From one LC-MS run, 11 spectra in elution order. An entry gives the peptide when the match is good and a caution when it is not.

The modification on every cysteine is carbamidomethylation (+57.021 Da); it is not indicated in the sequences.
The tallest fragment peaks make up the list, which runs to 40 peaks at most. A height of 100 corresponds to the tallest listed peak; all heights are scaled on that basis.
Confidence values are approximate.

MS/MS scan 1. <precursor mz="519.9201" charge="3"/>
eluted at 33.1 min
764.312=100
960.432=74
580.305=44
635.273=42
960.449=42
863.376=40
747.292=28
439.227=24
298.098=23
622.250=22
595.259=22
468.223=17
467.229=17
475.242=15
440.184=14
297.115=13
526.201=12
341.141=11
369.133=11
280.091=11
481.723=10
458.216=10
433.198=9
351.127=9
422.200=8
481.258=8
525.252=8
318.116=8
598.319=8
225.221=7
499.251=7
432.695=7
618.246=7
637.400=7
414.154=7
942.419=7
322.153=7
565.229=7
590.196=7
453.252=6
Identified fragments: b3-H2O at 297.115, b3-NH3 at 298.098, y3-NH3 at 458.216, b5-H2O at 467.229, y3 at 475.242, b6-H2O at 580.305, b6 at 598.319, y4-NH3 at 618.246, y4 at 635.273, y5-NH3 at 747.292, y5 at 764.312, y6 at 863.376, y7-H2O at 942.419, y7 at 960.432
Putative peptide: QEGAVIPVECHYR (0.90)
Theoretical neutral mass: 1556.7406 Da | Mass error: -1.3 ppm | Matched intensity: 58% | Bond coverage: 5 of 12 | Neutral mass: 1556.738 Da

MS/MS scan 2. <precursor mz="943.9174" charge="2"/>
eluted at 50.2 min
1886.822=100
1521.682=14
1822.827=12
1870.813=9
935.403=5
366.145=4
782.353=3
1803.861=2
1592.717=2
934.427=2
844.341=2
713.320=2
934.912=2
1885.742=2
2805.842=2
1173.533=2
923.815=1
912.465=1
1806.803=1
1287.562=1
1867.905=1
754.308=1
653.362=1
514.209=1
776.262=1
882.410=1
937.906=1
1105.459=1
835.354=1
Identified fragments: b3 at 366.145, y6 at 782.353, prec-H2O(2+) at 934.912, prec-NH3(2+) at 935.403, b9 at 1105.459, y9 at 1173.533, y10 at 1287.562, y12 at 1521.682, y13 at 1592.717, prec at 1886.822
Putative peptide: M(ox)FAPHNDYITFACQR (0.90)
Theoretical neutral mass: 1885.8240 Da | Mass error: -2.0 ppm | Matched intensity: 74% | Bond coverage: 5 of 14 | Neutral mass: 1885.820 Da

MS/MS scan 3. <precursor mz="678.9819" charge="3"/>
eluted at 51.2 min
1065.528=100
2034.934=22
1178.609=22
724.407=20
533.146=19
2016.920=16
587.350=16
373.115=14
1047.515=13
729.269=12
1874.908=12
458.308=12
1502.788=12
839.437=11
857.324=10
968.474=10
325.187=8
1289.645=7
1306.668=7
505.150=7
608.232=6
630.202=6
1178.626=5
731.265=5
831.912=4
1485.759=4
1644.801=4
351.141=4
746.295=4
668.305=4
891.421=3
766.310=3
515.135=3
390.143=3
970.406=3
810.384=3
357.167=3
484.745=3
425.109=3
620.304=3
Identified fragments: int(PVQ) at 325.187, b3 at 373.115, y4 at 458.308, y8(2+) at 484.745, a4 at 505.150, b4-H2O at 515.135, b4 at 533.146, y5 at 587.350, int(PEDHE) at 608.232, b5 at 630.202, y6 at 724.407, b6 at 729.269, y14(2+) at 831.912, y7 at 839.437, b7 at 857.324, y8 at 968.474, b8 at 970.406, y9-H2O at 1047.515, y9 at 1065.528, y10 at 1178.609, y11-NH3 at 1289.645, y11 at 1306.668, y13-NH3 at 1485.759, y13 at 1502.788, y14-H2O at 1644.801, y16 at 1874.908, prec at 2034.934
Putative peptide: CPDCPVQLPEDHEAVLR (0.99)
Theoretical neutral mass: 2033.9299 Da | Mass error: -3.0 ppm | Matched intensity: 87% | Bond coverage: 12 of 16 | Neutral mass: 2033.924 Da

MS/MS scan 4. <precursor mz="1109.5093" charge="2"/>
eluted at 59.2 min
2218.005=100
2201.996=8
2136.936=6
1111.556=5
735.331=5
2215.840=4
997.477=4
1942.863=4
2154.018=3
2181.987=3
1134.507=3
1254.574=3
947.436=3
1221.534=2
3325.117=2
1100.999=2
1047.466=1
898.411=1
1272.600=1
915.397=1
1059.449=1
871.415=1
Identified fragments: y6 at 735.331, b7 at 898.411, b8 at 997.477, y9 at 1047.466, prec-NH3(2+) at 1100.999, y10 at 1134.507, y11 at 1221.534, b11-H2O at 1254.574, b11 at 1272.600, b17 at 1942.863, prec at 2218.005
Putative peptide: LYLNSCFVSSTPNPQSM(ox)EK (0.90)
Theoretical neutral mass: 2217.0082 Da | Mass error: -1.9 ppm | Matched intensity: 77% | Bond coverage: 7 of 18 | Neutral mass: 2217.004 Da

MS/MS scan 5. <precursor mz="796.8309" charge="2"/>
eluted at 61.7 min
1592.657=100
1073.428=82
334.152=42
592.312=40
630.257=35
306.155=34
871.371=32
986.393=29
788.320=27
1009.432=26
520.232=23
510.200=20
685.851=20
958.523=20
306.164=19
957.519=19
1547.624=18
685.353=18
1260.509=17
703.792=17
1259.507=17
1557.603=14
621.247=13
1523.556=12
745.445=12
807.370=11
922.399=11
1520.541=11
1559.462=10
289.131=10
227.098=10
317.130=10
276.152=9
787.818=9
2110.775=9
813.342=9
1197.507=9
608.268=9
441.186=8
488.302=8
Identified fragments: b2 at 334.152, b3 at 520.232, y10-H2O(2+) at 621.247, y10(2+) at 630.257, y11(2+) at 703.792, prec-H2O(2+) at 787.818, prec-NH3(2+) at 788.320, y7-CH4SO at 807.370, y7 at 871.371, y8-CH4SO at 922.399, y8 at 986.393, y9-CH4SO at 1009.432, y9 at 1073.428, y10 at 1259.507, y10 iso1 at 1260.509, prec at 1592.657
Putative peptide: WFWSDGSQM(ox)NYR (0.90)
Theoretical neutral mass: 1591.6514 Da | Mass error: -2.6 ppm | Matched intensity: 58% | Bond coverage: 5 of 11 | Neutral mass: 1591.647 Da

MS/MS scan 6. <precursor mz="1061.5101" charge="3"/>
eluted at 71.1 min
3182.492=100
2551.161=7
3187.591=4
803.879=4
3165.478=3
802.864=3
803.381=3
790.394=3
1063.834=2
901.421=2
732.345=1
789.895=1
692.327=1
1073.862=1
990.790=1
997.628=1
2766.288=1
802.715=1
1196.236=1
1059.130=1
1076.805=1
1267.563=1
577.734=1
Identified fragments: b15(2+) at 789.895, y14(2+) at 802.864, y27(3+) at 990.790, y23-NH3(2+) at 1267.563, y23 at 2551.161, y25 at 2766.288, prec at 3182.492
Putative peptide: VLGFTNPPTHCGTPVPDVSMDQIHSSFNK (0.60)
Neutral mass: 3181.508 Da

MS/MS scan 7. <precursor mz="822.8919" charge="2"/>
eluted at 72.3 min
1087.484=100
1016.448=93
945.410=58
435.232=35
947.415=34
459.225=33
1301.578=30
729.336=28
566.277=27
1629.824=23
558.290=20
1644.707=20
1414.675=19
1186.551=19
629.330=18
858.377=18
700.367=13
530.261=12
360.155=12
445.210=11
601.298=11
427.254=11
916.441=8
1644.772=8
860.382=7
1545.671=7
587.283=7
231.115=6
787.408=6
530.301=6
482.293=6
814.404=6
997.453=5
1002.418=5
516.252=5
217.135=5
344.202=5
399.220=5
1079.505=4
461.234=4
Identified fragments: b2 at 231.115, b3 at 344.202, int(MID) at 360.155, int(IDVA) at 399.220, y3 at 435.232, b4 at 459.225, a5 at 530.301, b5 at 558.290, y4 at 566.277, b6 at 629.330, b7 at 700.367, y5 at 729.336, y6 at 858.377, b9 at 916.441, y7 at 945.410, y8 at 1016.448, b10 at 1079.505, y9 at 1087.484, y10 at 1186.551, y11 at 1301.578, y12 at 1414.675, prec at 1644.772
Putative peptide: VMIDVAASEYMPYR (0.99)
Theoretical neutral mass: 1643.7688 Da | Mass error: +0.3 ppm | Matched intensity: 75% | Bond coverage: 10 of 13 | Neutral mass: 1643.769 Da

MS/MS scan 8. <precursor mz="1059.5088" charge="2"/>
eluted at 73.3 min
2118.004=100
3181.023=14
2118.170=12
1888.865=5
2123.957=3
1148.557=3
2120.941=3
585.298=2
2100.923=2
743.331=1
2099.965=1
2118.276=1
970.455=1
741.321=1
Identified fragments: b6 at 743.331, b8 at 970.455, y10 at 1148.557, y16 at 1888.865, prec at 2118.004
Putative peptide: TKPWDDNIPVYDDVLDGR (0.60)
Neutral mass: 2117.003 Da

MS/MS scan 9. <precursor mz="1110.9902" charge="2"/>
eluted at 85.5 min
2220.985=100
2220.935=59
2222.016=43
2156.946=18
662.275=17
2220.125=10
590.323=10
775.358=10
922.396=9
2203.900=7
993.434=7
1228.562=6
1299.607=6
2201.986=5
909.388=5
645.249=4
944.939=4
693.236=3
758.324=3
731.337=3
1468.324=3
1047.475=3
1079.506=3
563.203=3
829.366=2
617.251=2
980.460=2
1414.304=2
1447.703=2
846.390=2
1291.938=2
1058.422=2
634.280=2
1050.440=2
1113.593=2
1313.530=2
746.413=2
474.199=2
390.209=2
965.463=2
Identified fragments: y3 at 390.209, b5 at 563.203, y5 at 590.323, a6 at 634.280, b6-NH3 at 645.249, b6 at 662.275, y7 at 746.413, b7-NH3 at 758.324, b7 at 775.358, b8 at 922.396, b9 at 993.434, b10 at 1050.440, y11 at 1228.562, y12 at 1299.607, prec at 2220.985
Putative peptide: DFADNVLM(ox)AGDYM(ox)GVVTGWK (0.90)
Theoretical neutral mass: 2219.9867 Da | Mass error: -9.4 ppm | Matched intensity: 49% | Bond coverage: 9 of 19 | Neutral mass: 2219.966 Da

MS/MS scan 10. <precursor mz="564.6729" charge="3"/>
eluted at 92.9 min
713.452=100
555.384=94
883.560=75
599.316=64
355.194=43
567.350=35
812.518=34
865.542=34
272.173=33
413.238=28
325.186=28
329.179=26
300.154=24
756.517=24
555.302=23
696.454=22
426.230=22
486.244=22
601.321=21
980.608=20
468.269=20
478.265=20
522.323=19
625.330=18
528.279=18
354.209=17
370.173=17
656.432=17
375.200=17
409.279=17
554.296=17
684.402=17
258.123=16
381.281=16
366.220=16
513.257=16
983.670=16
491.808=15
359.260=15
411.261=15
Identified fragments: a2 at 272.173, int(LDA) at 300.154, int(PAVG) at 325.186, int(AVGT) at 329.179, int(VGTP) at 355.194, y3 at 359.260, int(PVIV) at 409.279, int(TPVI) at 411.261, int(ILDA) at 413.238, int(PAVGT) at 426.230, b4 at 528.279, y5 at 555.384, b5 at 599.316, y6 at 656.432, y7 at 713.452, y8 at 812.518, y9-H2O at 865.542, y9 at 883.560, y10 at 980.608
Putative peptide: WILDALPAVGTPVIVK (0.99)
Theoretical neutral mass: 1691.0022 Da | Mass error: -3.1 ppm | Matched intensity: 64% | Bond coverage: 9 of 15 | Neutral mass: 1690.997 Da

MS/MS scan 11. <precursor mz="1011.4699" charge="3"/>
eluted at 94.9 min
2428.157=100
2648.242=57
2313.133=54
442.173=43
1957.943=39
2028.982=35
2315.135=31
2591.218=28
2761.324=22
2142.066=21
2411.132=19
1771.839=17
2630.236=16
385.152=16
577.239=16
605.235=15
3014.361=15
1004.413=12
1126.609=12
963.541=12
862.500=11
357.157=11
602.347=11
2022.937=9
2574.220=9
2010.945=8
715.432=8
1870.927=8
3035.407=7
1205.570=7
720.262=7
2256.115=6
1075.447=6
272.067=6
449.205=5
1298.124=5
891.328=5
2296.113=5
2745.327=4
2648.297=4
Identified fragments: b2 at 272.067, a3 at 357.157, b3 at 385.152, b4 at 442.173, a5 at 577.239, y5 at 602.347, b5 at 605.235, y6 at 715.432, b6 at 720.262, y7 at 862.500, b8 at 891.328, y8 at 963.541, b9 at 1004.413, b10 at 1075.447, y9 at 1126.609, y21-H2O(2+) at 1205.570, y14 at 1771.839, y15 at 1870.927, y16 at 1957.943, y17 at 2028.982, y18 at 2142.066, y19 at 2256.115, y20-NH3 at 2296.113, y20 at 2313.133, y21-NH3 at 2411.132, y21 at 2428.157, y22 at 2591.218, y23-H2O at 2630.236, y23 at 2648.242, y24 at 2761.324
Putative peptide: (pyro)-QCLGYDGNLASVHSYEEYTFIQDLVK (0.99)
Theoretical neutral mass: 3031.3910 Da | Mass error: -1.0 ppm | Matched intensity: 86% | Bond coverage: 16 of 25 | Neutral mass: 3031.388 Da

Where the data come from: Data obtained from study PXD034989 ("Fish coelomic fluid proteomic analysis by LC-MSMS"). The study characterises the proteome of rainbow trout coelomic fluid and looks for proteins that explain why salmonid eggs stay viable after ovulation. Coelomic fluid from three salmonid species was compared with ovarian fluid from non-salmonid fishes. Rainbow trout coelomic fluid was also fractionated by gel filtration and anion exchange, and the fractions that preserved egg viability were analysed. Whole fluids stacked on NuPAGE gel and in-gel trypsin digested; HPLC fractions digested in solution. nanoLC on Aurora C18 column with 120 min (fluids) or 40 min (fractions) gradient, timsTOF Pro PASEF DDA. Cleavage enzyme: trypsin. Instrument for these spectra: timsTOF Pro.